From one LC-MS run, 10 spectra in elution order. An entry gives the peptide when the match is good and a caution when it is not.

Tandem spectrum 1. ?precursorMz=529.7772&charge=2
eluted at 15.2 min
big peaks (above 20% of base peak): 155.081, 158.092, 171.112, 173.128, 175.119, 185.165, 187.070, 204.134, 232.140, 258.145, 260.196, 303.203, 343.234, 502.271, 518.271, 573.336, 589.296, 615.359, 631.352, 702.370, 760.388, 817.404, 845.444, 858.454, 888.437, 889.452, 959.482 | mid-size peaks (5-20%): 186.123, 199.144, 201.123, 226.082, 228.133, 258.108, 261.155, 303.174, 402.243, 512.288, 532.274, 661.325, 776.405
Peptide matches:
- VAADLGNN(+0.98)GVK [good]
Precursor error: -0.5 ppm; Observed mass: 1057.540 Da; Stretches of unproven order: N7-N8, G9-K11
Annotated peaks: 171.112 b2, 888.437 y9, 702.370 y7, 589.296 y6, 303.203 y3, 817.404 y8, 959.482 y10, 258.108 internal AAD, 532.274 y5

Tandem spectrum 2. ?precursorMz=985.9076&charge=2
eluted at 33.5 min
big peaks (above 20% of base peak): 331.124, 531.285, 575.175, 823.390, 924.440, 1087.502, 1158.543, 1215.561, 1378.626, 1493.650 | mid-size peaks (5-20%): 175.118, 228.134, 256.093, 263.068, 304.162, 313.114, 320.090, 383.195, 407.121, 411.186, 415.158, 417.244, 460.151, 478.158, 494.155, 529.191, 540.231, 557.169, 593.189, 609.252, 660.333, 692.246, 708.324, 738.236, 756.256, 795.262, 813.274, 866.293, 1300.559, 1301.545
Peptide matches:
- GSSGGMDYGAYTYENLER picked at isotope +1 [good]
Observed mass: 1969.801 Da (M+1 peak); Stretches of unproven order: G1-M6
Annotated peaks: 1215.561 y10, 1087.502 y8, 924.440 y7, 1493.650 y12, 531.285 y4, 1378.626 y11, 823.390 y6, 1158.543 y9, 175.118 y1, 660.333 y5, 304.162 y2, 228.134 internal NL, 417.244 y3

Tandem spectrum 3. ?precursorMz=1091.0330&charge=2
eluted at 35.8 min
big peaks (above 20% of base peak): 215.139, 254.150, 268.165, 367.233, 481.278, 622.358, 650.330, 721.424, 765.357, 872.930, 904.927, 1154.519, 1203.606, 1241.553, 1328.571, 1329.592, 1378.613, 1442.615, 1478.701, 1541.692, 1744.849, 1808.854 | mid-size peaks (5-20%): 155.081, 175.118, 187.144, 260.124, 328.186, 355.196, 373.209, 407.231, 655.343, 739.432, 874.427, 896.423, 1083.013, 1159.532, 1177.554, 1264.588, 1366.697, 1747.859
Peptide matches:
- LTGTPGLVNSSPYEDGWM(+15.99)IK [fair]
Observed mass: 2180.051 Da
Annotated peaks: 904.927 y16++, 1442.615 y12, 1154.519 y9, 1541.692 y13, 1808.854 y16, 650.330 y5, 268.165 internal PGL, 1241.553 y10, 1328.571 y11, 367.233 internal PGLV, 215.139 b2, 872.930 y16-CH4SO++, 765.357 y6, 622.358 b7-H2O, 1744.849 y16-CH4SO, 481.278 internal PGLVN, 254.150 b3-H2O, 721.424 b8-H2O, 355.196 b4-H2O, 373.209 b4, 739.432 b8, 1177.554 y10-CH4SO, 155.081 internal PG, 187.144 a2, 407.231 y3, 1264.588 y11-CH4SO, 260.124 internal TGT, 896.423 y16-NH3++

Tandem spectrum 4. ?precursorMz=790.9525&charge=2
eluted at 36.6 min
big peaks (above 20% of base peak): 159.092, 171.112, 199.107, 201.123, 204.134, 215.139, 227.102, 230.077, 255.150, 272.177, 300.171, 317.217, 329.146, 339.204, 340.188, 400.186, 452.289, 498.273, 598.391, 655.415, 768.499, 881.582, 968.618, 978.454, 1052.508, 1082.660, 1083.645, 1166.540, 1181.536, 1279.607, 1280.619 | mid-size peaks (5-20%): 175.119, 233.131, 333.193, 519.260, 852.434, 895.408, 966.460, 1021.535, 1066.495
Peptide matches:
- AVN(+0.98)NVNSIIGPALIGK [tentative]
- AVNN(+0.98)VNSIIGPALIGK [tentative]
The site of the modification is ambiguous.
Observed mass: 1579.890 Da
Annotated peaks, taking the likeliest candidate: 655.415 y7, 768.499 y8, 1082.660 y11, 204.134 y2, 598.391 y6, 171.112 b2, 329.146 internal VN(+0.98)N, 400.186 b4, 968.618 y10, 317.217 y3, 339.204 internal IGPA, 881.582 y9, 452.289 internal PALIG

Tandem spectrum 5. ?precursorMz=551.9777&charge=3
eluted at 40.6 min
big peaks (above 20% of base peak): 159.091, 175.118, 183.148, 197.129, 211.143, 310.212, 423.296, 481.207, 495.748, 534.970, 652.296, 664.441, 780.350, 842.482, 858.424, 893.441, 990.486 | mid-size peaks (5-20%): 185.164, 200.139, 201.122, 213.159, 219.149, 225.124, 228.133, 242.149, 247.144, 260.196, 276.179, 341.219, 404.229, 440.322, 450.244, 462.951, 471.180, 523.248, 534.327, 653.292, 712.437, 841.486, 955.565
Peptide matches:
- PLVIQIPIGAEDNFK [firm]
Precursor error: -1.5 ppm; Observed mass: 1652.911 Da; Stretches of unproven order: P1-L2, Q5-I6, G9-A10, D12-K15
Annotated peaks: 780.350 y7, 183.148 a2, 990.486 y9, 211.143 b2, 310.212 b3, 495.748 y9++, 664.441 b6, 893.441 y8, 423.296 b4, 652.296 y5, 341.219 internal VIQ, 242.149 internal IQ, 534.327 b5-NH3, 185.164 internal LV-CO, 523.248 y4, 213.159 internal LV

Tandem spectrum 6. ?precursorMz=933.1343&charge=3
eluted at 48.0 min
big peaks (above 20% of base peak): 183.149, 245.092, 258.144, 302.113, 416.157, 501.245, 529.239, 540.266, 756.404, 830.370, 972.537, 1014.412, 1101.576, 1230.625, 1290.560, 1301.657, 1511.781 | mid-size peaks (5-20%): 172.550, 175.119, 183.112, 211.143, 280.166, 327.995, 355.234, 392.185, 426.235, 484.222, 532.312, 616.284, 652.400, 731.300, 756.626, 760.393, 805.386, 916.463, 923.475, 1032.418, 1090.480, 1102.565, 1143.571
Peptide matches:
- FN(-17.03)GNISDVSAVAQPLAEEPTEIASNIK [tentative]
- FNGN(-17.03)ISDVSAVAQPLAEEPTEIASNIK [speculative]
The site of the modification is ambiguous.
Observed mass: 2796.381 Da
Annotated peaks, taking the likeliest candidate: 1511.781 y14, 972.537 y9, 529.239 b5, 416.157 b4, 501.245 a5, 756.404 y14++, 1101.576 y10, 245.092 b2, 830.370 b8, 1301.657 y12, 183.149 internal PL-CO, 258.144 y5-NH3++, 1230.625 y11, 540.266 internal PLAEE, 302.113 b3, 532.312 y5, 616.284 b6, 731.300 b7, 211.143 internal PL

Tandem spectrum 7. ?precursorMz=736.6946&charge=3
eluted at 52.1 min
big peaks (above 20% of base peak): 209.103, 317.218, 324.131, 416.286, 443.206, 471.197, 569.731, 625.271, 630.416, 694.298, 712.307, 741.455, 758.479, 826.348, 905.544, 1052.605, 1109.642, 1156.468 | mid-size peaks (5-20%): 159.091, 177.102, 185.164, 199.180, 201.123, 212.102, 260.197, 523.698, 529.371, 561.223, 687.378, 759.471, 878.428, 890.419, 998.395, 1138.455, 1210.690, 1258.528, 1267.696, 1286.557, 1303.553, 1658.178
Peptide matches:
- HADFPGSS(+27.99)NGTGFFQTIVGLK [good]
Precursor error: -1.2 ppm; From protein: Phosphoribulokinase (LOC104231991, A0A1U7WTY7); Observed mass: 2207.062 Da; Stretches of unproven order: H1-A2, P5-G6, S8-N9, L20-K21
Annotated peaks: 471.197 b4, 905.544 y8, 1109.642 y10, 630.416 y6, 317.218 y3, 758.479 y7, 416.286 y4, 209.103 b2, 1052.605 y9, 694.298 b7-H2O, 625.271 b6, 712.307 b7, 324.131 b3, 569.731 b12-H2O++, 443.206 a4, 741.455 y7-NH3, 1156.468 b12, 998.395 b10, 529.371 y5, 1267.696 y12, 1303.553 b13, 1210.690 y11, 1138.455 b12-H2O, 260.197 y2

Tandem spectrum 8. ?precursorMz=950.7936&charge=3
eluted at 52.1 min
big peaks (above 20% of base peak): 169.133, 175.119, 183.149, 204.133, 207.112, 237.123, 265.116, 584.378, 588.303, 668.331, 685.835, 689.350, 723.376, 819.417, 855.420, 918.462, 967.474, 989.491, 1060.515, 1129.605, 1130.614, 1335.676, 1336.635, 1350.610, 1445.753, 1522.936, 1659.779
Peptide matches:
- TYFGNGVSFGDGFVEVLAATQTPGETGK picked at isotope +1 [good]
- TYFGN(+0.98)GVSFGDGFVEVLAATQTPGETGK [speculative]
The extra dalton could be deamidation or an isotope peak.
Observed mass: 2849.359 Da (M+1 peak); Stretches of unproven order: T1-Y2, F3-L17, T20-Q21, P23-T26, G27-K28
Annotated peaks, taking the likeliest candidate: 588.303 y6, 918.462 y9, 989.491 y10, 1060.515 y11, 689.350 y7, 237.123 a2, 204.133 y2, 265.116 b2

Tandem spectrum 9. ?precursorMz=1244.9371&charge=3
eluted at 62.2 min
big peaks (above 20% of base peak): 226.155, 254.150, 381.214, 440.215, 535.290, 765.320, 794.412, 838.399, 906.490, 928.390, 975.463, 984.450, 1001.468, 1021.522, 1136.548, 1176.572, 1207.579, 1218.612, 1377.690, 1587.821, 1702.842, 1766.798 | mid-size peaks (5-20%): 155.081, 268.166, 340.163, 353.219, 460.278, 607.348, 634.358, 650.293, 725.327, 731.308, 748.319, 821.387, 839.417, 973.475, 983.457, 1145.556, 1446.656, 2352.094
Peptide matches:
- IN(-17.03)GLPGVGEGNNLYPGGQYFDPLGLADDPTTFAELK [speculative]
Observed mass: 3731.789 Da
Annotated peaks: 906.490 y8, 1207.579 y11, 1587.821 y15, 1377.690 y13, 1176.572 y22++, 1136.548 y10, 1218.612 b13, 794.412 y15++, 440.215 internal PGVGE, 381.214 b4, 1021.522 y9, 1702.842 y16, 254.150 internal PGV, 535.290 b6, 460.278 y4, 650.293 internal PGGQYF, 973.475 b11-H2O, 340.163 internal PGGQ, 607.348 y5, 155.081 internal PG, 634.358 b7, 353.219 a4, 268.166 internal GLP

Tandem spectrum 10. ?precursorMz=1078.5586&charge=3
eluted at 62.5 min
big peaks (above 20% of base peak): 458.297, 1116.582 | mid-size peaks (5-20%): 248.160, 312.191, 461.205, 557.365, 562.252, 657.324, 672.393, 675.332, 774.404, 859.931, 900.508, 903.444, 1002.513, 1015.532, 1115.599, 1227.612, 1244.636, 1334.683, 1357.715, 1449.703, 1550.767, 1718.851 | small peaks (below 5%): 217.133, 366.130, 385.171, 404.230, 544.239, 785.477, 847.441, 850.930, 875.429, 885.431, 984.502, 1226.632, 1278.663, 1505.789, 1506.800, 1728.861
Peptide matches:
- PFSETLVEVLYNINEQLQTDDIDVPLTK [firm]
Precursor error: +4.6 ppm; Observed mass: 3232.654 Da; Stretches of unproven order: P1-E4, N12-I13, N14-Q16, P25-L26, T27-K28
Annotated peaks: 458.297 y4, 1116.582 y10, 1002.513 b9, 903.444 b8, 774.404 b7, 248.160 y2, 675.332 b6, 1244.636 y11, 1115.599 b10, 557.365 y5, 672.393 y6, 1357.715 y12, 657.324 b6-H2O, 1015.532 y9, 1227.612 y11-NH3, 562.252 b5, 312.191 internal PLT, 461.205 b4, 900.508 y8, 1278.663 b11, 1728.861 y15, 885.431 b8-H2O, 984.502 b9-H2O, 1226.632 y11-H2O, 544.239 b5-H2O, 1506.800 b13 iso1, 785.477 y7, 217.133 a2, 1505.789 b13

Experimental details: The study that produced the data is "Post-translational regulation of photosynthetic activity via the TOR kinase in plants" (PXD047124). organism=Nicotiana benthamiana. The sample: material: leaf; treatment: biotin labelling; time: 30 min; extract: streptavidin enrichment of biotinylated proteins. Proteolytic enzyme: trypsin. Which instrument and fragmentation? Q Exactive and HCD.